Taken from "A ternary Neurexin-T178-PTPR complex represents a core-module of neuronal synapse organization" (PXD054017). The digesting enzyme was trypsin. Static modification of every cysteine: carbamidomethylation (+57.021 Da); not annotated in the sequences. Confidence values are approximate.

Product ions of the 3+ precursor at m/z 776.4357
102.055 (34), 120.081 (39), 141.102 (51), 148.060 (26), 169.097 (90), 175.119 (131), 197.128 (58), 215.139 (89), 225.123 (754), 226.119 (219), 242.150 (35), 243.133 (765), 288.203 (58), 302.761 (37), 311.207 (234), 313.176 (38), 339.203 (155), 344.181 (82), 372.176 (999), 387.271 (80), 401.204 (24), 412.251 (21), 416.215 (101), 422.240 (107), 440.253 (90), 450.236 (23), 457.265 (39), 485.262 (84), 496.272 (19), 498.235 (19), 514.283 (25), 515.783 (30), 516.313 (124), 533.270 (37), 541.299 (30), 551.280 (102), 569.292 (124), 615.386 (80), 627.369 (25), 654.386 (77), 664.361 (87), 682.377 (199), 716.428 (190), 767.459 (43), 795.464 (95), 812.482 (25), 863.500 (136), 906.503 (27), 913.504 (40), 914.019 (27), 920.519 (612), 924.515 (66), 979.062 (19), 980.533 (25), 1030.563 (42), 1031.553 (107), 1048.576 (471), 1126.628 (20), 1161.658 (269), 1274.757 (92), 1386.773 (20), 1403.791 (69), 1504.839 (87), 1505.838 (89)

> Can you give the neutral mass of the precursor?
Computed: 2326.285 Da. Method: (m/z − 1.00728) × 3.

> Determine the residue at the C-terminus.
R, that is, arginine.

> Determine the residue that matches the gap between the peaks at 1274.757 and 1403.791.
gap=129.034; residue=glutamate (E); residue mass=129.043

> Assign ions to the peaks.
y1 175.119 | y2 288.203 | y3 387.271 | y4 516.313 | y5 615.386 | y6 716.428 | y7 863.500 | y8 920.519 | y9 1048.576 | y10 1161.658 | y11 1274.757 | y12 1403.791 | y13 1504.839 | b2 243.133 | b3 372.176 | b4 485.262 | y9-H2O 1030.563 | y9-NH3 1031.553 | y9-H2O 2+ 515.783 | y12-NH3 1386.773 | y17-NH3 2+ 913.504 | b2-H2O 225.123 | b9-H2O 906.503 | a1 102.055 | a2 215.139 | a3 344.181 | a4 457.265 | internal PA-CO 141.102 | internal PA 169.097 | internal PAG 226.119 | internal LQ 242.150 | internal IPAG 339.203 | internal GLTE 401.204 | internal PAGLT 440.253 | internal PAGLTE 569.292 | F immonium 120.081 | y13 13C 1505.838

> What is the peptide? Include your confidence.
(+42.01)-SIEIPAGLTELLQGFTVEVLR [99%]

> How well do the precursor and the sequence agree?
Theory gives m/z 776.4334; the error is then +2.9 ppm.

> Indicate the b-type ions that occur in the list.
b2, b3 and b4.

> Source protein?
cAMP-dependent protein kinase type II-beta regulatory subunit (Prkar2b, P31324, Mus musculus), residues 2 to 22 (other genes whose proteins hold it: 1).